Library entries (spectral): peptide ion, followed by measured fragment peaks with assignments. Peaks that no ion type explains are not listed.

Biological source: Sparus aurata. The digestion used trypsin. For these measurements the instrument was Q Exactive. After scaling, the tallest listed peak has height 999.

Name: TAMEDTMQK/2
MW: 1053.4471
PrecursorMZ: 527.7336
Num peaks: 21
74.060 489 a1
84.044 254 imm(E-H2O)
84.081 449 imm(K-NH3)
88.039 88 imm(D)
101.070 347 imm(Q)
102.054 245 imm(E)
104.052 480 imm(M)
129.101 700 y1-H2O
130.085 212 y1-NH3
145.096 999 a2
147.111 344 y1
155.080 190 b2-H2O
173.091 474 b2
258.142 103 y2-NH3
275.169 105 y2
406.209 57 y3
507.254 91 y4
622.280 81 y5
733.310 62 y6-H2O
751.322 243 y6
882.363 226 y7
Reliability: 0.90

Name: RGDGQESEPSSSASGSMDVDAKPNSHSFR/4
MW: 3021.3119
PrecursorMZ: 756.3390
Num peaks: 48
217.081 72 internal ES
227.102 37 internal EP
329.155 71 b3
330.128 55 internal DVD
386.177 49 b4
421.175 64 b8-H2O++
421.674 69 b8-H2O++ isotope
422.705 79 y7++
486.753 67 y8++
514.235 136 b5
522.271 48 y9++
556.732 38 b11-H2O++
600.747 41 b12-NH3++
615.279 53 a6
629.316 39 y11++
629.814 59 y11++ isotope
633.309 63 y5
643.277 245 b6
686.832 70 y12++
712.297 103 b7-H2O
721.994 93 y21+++
730.308 154 b7
747.347 72 y6
752.354 73 y13++
795.864 55 y14++
824.378 141 y15++
831.353 219 a8
841.335 54 b8-H2O
844.401 499 y7
859.349 999 b8
867.890 283 y16++
903.410 153 y17++
946.928 82 y18++
972.495 65 y8
981.430 40 y19-H2O++
990.441 83 y19++
990.943 122 y19++ isotope
1033.959 97 y20++
1043.436 68 b10
1043.538 97 y9
1073.977 64 y21-NH3++
1082.483 184 y21++
1112.467 79 b11-H2O
1158.560 89 y10
1159.561 97 y10 isotope
1298.537 40 b26-H2O++
1372.651 53 y12
1373.661 59 y12 isotope
Reliability: 0.99

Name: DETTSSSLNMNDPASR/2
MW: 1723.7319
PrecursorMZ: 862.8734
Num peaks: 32
141.102 114 internal PA-CO
169.096 162 internal PA
175.070 27 internal SS
175.118 203 y1
185.091 121 internal DP-CO
203.101 45 internal TT
213.086 40 internal DP
217.081 194 a2
231.097 33 internal ET
245.076 325 b2
262.150 59 y2
318.127 28 a3
328.113 159 b3-H2O
346.122 116 b3
413.212 47 y4-NH3
429.160 185 b4-H2O
430.239 999 y4
509.235 25 y9++
516.192 80 b5-H2O
534.202 25 b5
545.265 104 y5
659.307 170 y6
790.347 176 y7
904.389 412 y8
1017.474 226 y9
1104.504 285 y10
1174.517 46 y11-NH3
1191.535 304 y11
1260.556 25 y12-H2O
1261.549 50 y12-NH3
1278.570 234 y12
1379.614 99 y13
Reliability: 0.99